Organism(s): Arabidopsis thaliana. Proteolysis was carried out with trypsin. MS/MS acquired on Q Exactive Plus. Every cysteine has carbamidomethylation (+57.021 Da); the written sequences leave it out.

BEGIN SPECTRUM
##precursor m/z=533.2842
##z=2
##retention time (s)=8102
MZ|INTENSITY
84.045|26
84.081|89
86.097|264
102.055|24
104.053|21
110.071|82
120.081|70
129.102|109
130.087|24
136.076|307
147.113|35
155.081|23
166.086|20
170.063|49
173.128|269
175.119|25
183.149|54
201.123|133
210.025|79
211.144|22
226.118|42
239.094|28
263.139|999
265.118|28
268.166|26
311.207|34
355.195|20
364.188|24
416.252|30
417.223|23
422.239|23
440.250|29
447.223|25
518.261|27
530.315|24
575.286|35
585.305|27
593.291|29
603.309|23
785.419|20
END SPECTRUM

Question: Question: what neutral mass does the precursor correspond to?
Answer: Mass (neutral) 1064.554 Da, computed as (m/z − 1.00728) × 2.

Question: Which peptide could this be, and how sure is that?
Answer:
1. SLYTAGPLPF - 99%

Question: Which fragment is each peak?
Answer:
263.14 y2
136.08 Y immonium
173.13 a2
86.10 L/I immonium
201.12 b2
120.08 F immonium
183.15 internal PL-CO
226.12 internal AGP
575.29 b6-H2O
593.29 b6
265.12 internal YT
518.26 b5-H2O
268.17 internal GPL
447.22 b4-H2O
364.19 b3
155.08 internal GP
211.14 internal PL
166.09 y1
785.42 b8-H2O

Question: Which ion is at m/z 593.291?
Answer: m/z 593.291 is b6: the first 6 residues (SLYTAG), charge 1+.

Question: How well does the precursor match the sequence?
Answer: theoretical_mz=533.2844; error=-0.4 ppm.

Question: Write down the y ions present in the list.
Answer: y1 and y2.